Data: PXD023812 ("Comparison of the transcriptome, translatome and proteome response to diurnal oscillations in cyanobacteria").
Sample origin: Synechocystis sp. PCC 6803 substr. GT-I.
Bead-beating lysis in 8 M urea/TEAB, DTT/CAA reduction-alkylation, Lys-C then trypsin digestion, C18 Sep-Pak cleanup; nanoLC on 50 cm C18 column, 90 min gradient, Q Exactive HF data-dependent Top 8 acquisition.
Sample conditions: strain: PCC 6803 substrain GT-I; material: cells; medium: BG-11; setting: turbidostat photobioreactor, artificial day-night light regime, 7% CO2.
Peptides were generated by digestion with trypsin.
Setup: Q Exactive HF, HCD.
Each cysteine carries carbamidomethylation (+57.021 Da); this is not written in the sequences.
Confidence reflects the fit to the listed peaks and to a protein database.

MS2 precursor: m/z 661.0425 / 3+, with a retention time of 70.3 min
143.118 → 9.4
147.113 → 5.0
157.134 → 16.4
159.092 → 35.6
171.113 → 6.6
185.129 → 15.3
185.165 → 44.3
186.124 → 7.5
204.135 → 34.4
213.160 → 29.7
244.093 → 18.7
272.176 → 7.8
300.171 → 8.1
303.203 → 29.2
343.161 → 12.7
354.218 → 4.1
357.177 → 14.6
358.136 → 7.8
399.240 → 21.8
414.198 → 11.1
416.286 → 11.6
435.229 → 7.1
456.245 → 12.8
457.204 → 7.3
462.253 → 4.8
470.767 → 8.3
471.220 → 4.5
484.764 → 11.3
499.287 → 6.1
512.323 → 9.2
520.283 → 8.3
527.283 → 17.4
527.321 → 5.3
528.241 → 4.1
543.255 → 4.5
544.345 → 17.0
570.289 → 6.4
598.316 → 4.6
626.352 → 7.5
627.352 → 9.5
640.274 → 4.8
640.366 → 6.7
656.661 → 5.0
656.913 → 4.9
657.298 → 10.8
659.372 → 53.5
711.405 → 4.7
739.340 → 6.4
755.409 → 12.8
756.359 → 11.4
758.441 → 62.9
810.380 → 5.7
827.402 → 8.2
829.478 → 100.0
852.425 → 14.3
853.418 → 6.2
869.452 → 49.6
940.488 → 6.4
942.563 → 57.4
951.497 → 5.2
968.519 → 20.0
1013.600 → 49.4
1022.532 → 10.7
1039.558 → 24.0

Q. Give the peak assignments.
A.
m/z 147.113: y_1 +K
m/z 204.135: y_2 +G
m/z 303.203: y_3 +V
m/z 416.286: y_4 +I
m/z 544.345: y_5 +Q
m/z 659.372: y_6 +D
m/z 758.441: y_7 +V
m/z 829.478: y_8 +A
m/z 942.563: y_9 +I
m/z 1013.600: y_10 +A
m/z 213.160: b_2 +VL
m/z 399.240: b_3 +W
m/z 512.323: b_4 +L
m/z 627.352: b_5 +D
m/z 755.409: b_6 +Q
m/z 869.452: b_7 +N
m/z 968.519: b_8 +V
m/z 1039.558: b_9 +A
m/z 186.124: y_2-18
m/z 527.321: y_5-17
m/z 852.425: b_7-17
m/z 951.497: b_8-17
m/z 1022.532: b_9-17
m/z 185.165: a_2
m/z 143.118: int VA-28
m/z 157.134: int AI-28
m/z 171.113: int VA
m/z 185.129: int AI
m/z 244.093: int DQ
m/z 272.176: int LW-28
m/z 300.171: int LW
m/z 343.161: int VDQ
m/z 357.177: int LDQ
m/z 358.136: int DQN
m/z 414.198: int AVDQ
m/z 456.245: int VDQI
m/z 457.204: int DQNV
m/z 471.220: int LDQN
m/z 543.255: int WLDQ
m/z 159.092: imm W

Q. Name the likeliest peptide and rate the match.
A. VLWLDQNVAIAVDQIVGK [very high]

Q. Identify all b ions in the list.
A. b2, b3, b4, b5, b6, b7, b8 and b9.

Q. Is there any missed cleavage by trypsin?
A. No.